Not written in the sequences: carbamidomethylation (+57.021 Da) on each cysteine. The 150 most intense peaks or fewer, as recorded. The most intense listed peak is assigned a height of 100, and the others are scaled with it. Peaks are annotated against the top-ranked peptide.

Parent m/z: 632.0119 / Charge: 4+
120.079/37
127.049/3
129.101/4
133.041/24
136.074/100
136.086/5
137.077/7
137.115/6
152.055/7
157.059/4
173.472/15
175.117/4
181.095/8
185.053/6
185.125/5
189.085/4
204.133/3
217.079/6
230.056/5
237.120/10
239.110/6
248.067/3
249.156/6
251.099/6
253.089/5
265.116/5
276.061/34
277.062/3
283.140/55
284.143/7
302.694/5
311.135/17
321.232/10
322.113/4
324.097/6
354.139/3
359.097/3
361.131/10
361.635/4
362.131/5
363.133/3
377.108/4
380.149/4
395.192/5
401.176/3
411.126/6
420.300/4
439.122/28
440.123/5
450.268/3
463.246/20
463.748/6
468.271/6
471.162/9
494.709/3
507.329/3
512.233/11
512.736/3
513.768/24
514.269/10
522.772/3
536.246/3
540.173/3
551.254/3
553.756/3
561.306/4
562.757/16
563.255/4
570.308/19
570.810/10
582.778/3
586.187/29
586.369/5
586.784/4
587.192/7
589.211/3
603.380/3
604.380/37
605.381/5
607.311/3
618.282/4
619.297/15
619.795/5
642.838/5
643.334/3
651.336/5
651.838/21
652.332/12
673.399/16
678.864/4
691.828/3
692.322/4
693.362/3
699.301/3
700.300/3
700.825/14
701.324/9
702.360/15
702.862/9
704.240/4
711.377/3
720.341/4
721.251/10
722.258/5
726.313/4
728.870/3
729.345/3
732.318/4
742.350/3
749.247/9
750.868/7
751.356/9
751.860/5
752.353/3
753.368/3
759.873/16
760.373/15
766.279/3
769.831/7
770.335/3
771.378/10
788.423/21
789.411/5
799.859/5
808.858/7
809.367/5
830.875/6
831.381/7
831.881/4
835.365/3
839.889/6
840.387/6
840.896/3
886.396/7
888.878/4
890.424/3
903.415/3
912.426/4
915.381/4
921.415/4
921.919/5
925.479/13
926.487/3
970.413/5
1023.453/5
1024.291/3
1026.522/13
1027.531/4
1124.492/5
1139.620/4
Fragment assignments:
321.232,y2 +R(+10.01)K(+8.01)
420.300,y3 +V
507.329,y4 +S
604.380,y5 +P
302.694,y5²⁺
771.378,y6 +S(+79.97)
886.396,y7 +D
1023.453,y8 +H
512.233,y8²⁺
1124.492,y9 +T
562.757,y9²⁺
619.297,y10²⁺ +L
700.825,y11²⁺ +Y
751.356,y12²⁺ +T
808.858,y13²⁺ +D
888.878,y14²⁺ +C
970.413,y15²⁺ +Y
311.135,b2 +FY
471.162,b3 +C
586.187,b4 +D
749.247,b5 +Y
1024.291,b7 +CD
137.115,y1-H2O
586.369,y5-H2O
673.399,y6-H3PO4
753.368,y6-H2O
788.423,y7-H3PO4
925.479,y8-H3PO4
463.246,y8-H3PO4²⁺
1026.522,y9-H3PO4
513.768,y9-H3PO4²⁺
553.756,y9-H2O²⁺
1139.620,y10-H3PO4
570.308,y10-H3PO4²⁺
651.838,y11-H3PO4²⁺
691.828,y11-H2O²⁺
692.322,y11-NH3²⁺
702.360,y12-H3PO4²⁺
742.350,y12-H2O²⁺
759.873,y13-H3PO4²⁺
799.859,y13-H2O²⁺
839.889,y14-H3PO4²⁺
921.415,y15-H3PO4²⁺
283.140,a2
721.251,a5
189.085,internal-DT-CO
217.079,internal-DT
237.120,internal-TY-CO
239.110,internal-TH
248.067,internal-CD-CO
253.089,internal-HD
265.116,internal-TY
276.061,internal-CD
324.097,internal-YC
354.139,internal-THD
359.097,internal-CDT-H2O
377.108,internal-CDT
439.122,internal-YCD
450.268,internal-PSVR(+10.01)
540.173,internal-YCDT
120.079,imm(F)
133.041,imm(C(cam))
136.074,imm(Y)
137.077,imm(Y)+i
277.062,internal-CD+i
284.143,a2+i
440.123,internal-YCD+i
463.748,y8-H3PO4²⁺+i
512.736,y8²⁺+i
514.269,y9-H3PO4²⁺+i
563.255,y9²⁺+i
570.810,y10-H3PO4²⁺+i
587.192,b4+i
605.381,y5+i
619.795,y10²⁺+i
652.332,y11-H3PO4²⁺+i
701.324,y11²⁺+i
702.862,y12-H3PO4²⁺+i
722.258,a5+i
751.860,y12²⁺+i
752.353,y12²⁺+2i
760.373,y13-H3PO4²⁺+i
809.367,y13²⁺+i
840.387,y14-H3PO4²⁺+i
840.896,y14-H3PO4²⁺+2i
921.919,y15-H3PO4²⁺+i
926.487,y8-H3PO4+i
1027.531,y9-H3PO4+i
Candidate: FYCDYCDTYLTHDS(+79.97)PSVR(+10.01)K(+8.01)
Confidence in the match: very strong
Other candidates: none in contention
PTMs: phosphorylation on S14, a heavy SILAC label on R18 and a heavy SILAC label on K19; Precursor error: -0.4 ppm; Explained intensity: 78%; Organism: Homo sapiens; Residues whose order the peaks leave open: F1-Y2, R18-K19

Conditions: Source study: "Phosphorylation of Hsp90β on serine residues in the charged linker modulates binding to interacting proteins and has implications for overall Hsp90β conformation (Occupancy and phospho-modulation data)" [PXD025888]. Sample: Homo sapiens. Instrument | Orbitrap Fusion.